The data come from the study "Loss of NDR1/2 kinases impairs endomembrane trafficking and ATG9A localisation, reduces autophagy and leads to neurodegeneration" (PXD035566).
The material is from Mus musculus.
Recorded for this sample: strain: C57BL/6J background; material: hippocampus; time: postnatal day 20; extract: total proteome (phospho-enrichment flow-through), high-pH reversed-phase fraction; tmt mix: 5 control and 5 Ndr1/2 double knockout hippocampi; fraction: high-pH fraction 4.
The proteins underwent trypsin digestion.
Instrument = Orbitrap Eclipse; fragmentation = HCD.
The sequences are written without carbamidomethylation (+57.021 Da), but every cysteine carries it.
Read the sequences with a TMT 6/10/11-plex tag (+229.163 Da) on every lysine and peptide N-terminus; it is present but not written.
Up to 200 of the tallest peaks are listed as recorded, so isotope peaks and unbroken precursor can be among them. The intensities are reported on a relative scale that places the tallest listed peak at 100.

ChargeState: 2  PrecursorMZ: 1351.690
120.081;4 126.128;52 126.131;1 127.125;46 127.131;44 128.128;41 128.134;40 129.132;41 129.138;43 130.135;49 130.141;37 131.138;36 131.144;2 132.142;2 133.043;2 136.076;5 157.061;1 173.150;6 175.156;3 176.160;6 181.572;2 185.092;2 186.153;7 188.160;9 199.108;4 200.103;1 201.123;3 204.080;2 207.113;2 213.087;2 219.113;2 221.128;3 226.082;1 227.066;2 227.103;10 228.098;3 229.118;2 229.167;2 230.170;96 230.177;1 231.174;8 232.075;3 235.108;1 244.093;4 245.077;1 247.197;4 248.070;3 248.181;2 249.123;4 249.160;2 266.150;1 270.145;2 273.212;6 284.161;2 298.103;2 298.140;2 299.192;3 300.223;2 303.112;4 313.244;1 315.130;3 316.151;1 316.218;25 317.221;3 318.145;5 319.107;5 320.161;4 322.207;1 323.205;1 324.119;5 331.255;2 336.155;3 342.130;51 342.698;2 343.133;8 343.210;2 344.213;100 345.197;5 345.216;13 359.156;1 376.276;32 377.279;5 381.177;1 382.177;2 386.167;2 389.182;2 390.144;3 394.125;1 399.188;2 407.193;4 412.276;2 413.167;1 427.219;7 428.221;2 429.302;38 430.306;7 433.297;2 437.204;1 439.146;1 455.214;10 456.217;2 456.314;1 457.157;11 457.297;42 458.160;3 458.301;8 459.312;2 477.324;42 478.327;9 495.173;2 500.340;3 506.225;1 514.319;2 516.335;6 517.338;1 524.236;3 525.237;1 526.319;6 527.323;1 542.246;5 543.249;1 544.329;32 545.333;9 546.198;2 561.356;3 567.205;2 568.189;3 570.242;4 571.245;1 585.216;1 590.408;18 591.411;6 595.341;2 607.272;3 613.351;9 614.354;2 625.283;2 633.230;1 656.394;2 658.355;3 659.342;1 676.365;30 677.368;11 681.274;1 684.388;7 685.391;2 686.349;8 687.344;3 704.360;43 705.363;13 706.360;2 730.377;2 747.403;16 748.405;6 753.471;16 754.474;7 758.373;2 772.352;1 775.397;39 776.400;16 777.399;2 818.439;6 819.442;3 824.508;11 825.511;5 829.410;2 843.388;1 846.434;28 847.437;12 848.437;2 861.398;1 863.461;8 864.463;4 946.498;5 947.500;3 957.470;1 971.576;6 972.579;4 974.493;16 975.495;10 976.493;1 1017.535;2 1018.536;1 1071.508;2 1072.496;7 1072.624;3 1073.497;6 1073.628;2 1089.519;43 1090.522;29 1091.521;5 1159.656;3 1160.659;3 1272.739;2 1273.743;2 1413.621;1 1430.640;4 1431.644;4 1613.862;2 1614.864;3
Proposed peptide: NISCAAQDPEDLSTFAYITK - 0.99
Modified residues: only the fixed ones
Chemical formula: C113[13C]8H190N26[15N]2O39S
Monoisotopic mass: 2701.3675 Da
Matched intensity: 89%
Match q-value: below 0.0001
Source protein: Ankyrin repeat and sterile alpha motif domain-containing protein 1B (Anks1b, Q8BIZ1)
Residues: 1131-1150
Protein's organism: Mus musculus
Observed mass: 2701.365 Da
Order taken from the database: P9-D11
Peak identities: immonium F (120.08); reporter (126.13); reporter (126.13); reporter (127.13); reporter (127.13); reporter (128.13); reporter (128.13); reporter (129.13); reporter (129.14); reporter (130.14); reporter (130.14); reporter (131.14); reporter (131.14); reporter isotope (132.14); immonium C(cam) (133.04); immonium Y (136.08); int(DP-CO) (185.09); int(PE-CO) (199.11); int(AQ) (200.10); int(IS) (201.12); int(CA-CO) (204.08); int(AY-CO) (207.11); int(DP) (213.09); int(FA) (219.11); int(TF-CO) (221.13); int(ED-H2O) (227.07); int(PE) (227.10); int(DL) (229.12); tag ion (230.17); tag ion isotope (231.17); int(CA) (232.08); int(AY) (235.11); int(QD) (244.09); int(ED) (245.08); int(SC) (248.07); int(TF) (249.12); int(DLS-H2O) (298.14); int(CAA) (303.11); int(AQD) (315.13); int(DLS) (316.15); a1 (316.22); a1 isotope (317.22); int(STF-H2O) (318.15); int(SCA) (319.11); int(TFA) (320.16); int(DPE-H2O) (324.12); int(STF) (336.16); int(DPE) (342.13); int(DPE) isotope (343.13); b1 (344.21); b1 isotope (345.22); y1 (376.28); y1 isotope (377.28); int(FAY) (382.18); int(AAQD) (386.17); int(SCAA) (390.14); int(STFA) (407.19); a2 (429.30); a2 isotope (430.31); int(PEDL) (455.21); int(PEDL) isotope (456.22); int(DPED) (457.16); b2 (457.30); int(DPED) isotope (458.16); b2 isotope (458.30); y2-H2O (459.31); y2 (477.32); y2 isotope (478.33); a3 (516.34); a3 isotope (517.34); b3-H2O (526.32); b3-H2O isotope (527.32); int(PEDLS) (542.25); int(PEDLS) isotope (543.25); b3 (544.33); b3 isotope (545.33); y3 (590.41); y3 isotope (591.41); a4 (676.37); a4 isotope (677.37); b4-H2O (686.35); b4 (704.36); b4 isotope (705.36); b4 2nd isotope (706.36); a5 (747.40); a5 isotope (748.41); y4 (753.47); y4 isotope (754.47); b5-NH3 (758.37); b5 (775.40); b5 isotope (776.40); b5 2nd isotope (777.40); a6 (818.44); a6 isotope (819.44); y5 (824.51); y5 isotope (825.51); b6-NH3 (829.41); b6 (846.43); b6 isotope (847.44); b6 2nd isotope (848.44); a7 (946.50); a7 isotope (947.50); b7-NH3 (957.47); y6 (971.58); y6 isotope (972.58); b7 (974.49); b7 isotope (975.50); b7 2nd isotope (976.49); b8-H2O (1071.51); b8-NH3 (1072.50); y7 (1072.62); b8-NH3 isotope (1073.50); y7 isotope (1073.63); b8 (1089.52); b8 isotope (1090.52); b8 2nd isotope (1091.52); y8 (1159.66); y8 isotope (1160.66); y9 (1272.74); y9 isotope (1273.74); b11-NH3 (1413.62); b11 (1430.64); b11 isotope (1431.64); y12 (1613.86)